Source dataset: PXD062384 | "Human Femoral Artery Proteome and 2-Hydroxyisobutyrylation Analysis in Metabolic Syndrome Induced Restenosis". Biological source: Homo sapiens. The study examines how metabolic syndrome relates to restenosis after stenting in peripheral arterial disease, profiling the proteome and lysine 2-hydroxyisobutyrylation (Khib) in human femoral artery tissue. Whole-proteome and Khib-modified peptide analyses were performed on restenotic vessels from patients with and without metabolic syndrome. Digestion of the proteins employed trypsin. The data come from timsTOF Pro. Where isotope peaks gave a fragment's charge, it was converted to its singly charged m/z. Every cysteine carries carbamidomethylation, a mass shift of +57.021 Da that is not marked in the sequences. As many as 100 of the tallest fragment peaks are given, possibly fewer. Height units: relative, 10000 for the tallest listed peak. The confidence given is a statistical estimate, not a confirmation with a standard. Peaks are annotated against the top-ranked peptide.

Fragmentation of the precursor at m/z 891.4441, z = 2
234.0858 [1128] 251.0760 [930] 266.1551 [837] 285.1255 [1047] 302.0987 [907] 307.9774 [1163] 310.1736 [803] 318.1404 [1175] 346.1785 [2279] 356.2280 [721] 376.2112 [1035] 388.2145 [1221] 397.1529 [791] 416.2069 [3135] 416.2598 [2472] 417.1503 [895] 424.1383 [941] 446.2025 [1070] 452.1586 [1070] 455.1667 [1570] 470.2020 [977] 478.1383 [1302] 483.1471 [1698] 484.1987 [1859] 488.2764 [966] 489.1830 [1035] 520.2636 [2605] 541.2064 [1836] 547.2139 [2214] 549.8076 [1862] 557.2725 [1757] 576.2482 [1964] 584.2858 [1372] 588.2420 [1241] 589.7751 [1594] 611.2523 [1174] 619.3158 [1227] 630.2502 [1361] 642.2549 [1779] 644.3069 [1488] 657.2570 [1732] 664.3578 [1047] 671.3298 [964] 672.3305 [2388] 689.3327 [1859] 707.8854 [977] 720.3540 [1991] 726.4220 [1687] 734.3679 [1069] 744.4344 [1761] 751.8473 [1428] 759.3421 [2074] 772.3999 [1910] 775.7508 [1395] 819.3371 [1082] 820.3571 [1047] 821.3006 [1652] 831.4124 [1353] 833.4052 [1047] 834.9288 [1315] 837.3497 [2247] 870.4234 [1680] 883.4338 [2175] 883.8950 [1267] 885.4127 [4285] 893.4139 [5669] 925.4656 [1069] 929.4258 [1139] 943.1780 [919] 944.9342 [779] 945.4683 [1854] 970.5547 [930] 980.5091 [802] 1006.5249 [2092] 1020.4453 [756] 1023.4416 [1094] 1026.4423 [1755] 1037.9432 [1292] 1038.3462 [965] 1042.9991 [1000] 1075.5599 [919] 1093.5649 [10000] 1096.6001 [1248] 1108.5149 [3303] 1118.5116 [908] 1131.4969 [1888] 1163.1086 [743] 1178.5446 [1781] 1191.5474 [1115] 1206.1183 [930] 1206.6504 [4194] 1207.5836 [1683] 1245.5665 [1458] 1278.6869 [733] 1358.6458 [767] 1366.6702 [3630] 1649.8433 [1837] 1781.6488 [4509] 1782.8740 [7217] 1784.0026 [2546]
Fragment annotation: 416.2598 (y3), 744.4344 (y6), 1006.5249 (y8), 1093.5649 (y9), 1206.6504 (y10), 1366.6702 (y11), 734.3679 (y12²⁺), 416.2069 (b4), 576.2482 (b5), 689.3327 (b6), 726.4220 (y6-H2O), 1075.5599 (y9-H2O), 1649.8433 (y14-H2O), 671.3298 (b6-H2O), 759.3421 (b7-NH3), 1020.4453 (b9-H2O)
Best match: NSLTCISDFSLQQLR
ID confidence: 99%
Alternative assignments: n/a
Modifications: only the fixed ones
Mass error: -2.3 ppm
Intensity explained: 24%
Protein match: Transforming growth factor beta activator LRRC32 (LRRC32, Q14392)
Protein positions: 207-221
Taxon: Homo sapiens
Order not shown by the fragments: N1-L3, D8-F9, S10-Q12, Q13-R15